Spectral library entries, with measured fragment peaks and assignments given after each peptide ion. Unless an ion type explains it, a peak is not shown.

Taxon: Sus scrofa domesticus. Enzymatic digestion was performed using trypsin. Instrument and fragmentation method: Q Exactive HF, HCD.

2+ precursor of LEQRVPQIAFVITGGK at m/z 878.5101
129.1026 [274] y1-H2O; 130.0865 [93] y1-NH3; 147.1131 [182] y1; 186.1237 [88] y2-H2O
204.1346 [321] y2; 215.1393 [87] a2; 226.1189 [112] int PQ; 261.1560 [653] y3
339.2030 [85] int PQI; 362.2039 [999] y4; 475.2883 [484] y5; 482.7834 [256] b8++
518.3021 [569] b9++; 527.2939 [244] b4; 574.3571 [196] y6; 591.8362 [458] b10++
598.3674 [98] a5; 626.3635 [228] b5; 641.3706 [162] b11++; 721.4257 [150] y7
757.4468 [332] y14++; 792.4619 [151] y8; 851.4755 [191] b7; 869.5070 [85] prec-H2O++
936.5637 [125] a8; 964.5609 [179] b8; 1007.6078 [87] a9; 1035.5968 [376] b9
1130.6674 [199] y11; 1154.6680 [136] a10; 1182.6669 [367] b10; 1253.7405 [345] a11
1281.7334 [498] b11; 1366.8270 [336] a12; 1394.8177 [341] b12; 1495.8632 [148] b13
1552.8896 [102] b14
Certainty: very strong, 99%